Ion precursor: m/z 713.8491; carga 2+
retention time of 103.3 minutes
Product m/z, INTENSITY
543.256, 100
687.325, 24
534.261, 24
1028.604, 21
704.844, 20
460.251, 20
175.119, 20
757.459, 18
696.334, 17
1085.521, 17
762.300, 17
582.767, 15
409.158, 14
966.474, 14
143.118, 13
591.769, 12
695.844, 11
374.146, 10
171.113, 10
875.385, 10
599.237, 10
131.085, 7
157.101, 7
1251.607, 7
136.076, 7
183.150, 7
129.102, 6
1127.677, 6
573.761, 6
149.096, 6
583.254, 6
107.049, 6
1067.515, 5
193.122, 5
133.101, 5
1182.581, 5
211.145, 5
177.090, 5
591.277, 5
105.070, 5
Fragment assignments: {"y1": 175.119, "y4": 460.251, "y5": 599.237, "y6": 762.300, "y7": 875.385, "y9": 1085.521, "b2": 171.113, "y9-H2O": 1067.515, "y9-H2O++": 534.261, "y10-H2O++": 591.277, "y10-NH3++": 591.769, "a2": 143.118, "prec-H2O++": 704.844, "PL-CO internal": 183.150, "PL internal": 211.145, "Imm-Y": 136.076}
Top candidate: GLGNPLLYDGVER with an aluminium ion in place of three protons (+23.958 Da) (unlocalised), probability 0.90
Source protein: Cytochrome b-c1 complex subunit 2, mitochondrial (QCR2, P07257)
Protein positions: 154-166
Species: Saccharomyces cerevisiae

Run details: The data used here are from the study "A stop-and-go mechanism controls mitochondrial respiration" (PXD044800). Species of origin: Saccharomyces cerevisiae. Recorded for this sample: material: mitochondria. The peptides come from proteins digested with trypsin. Spectrometer: Orbitrap Exploris 480.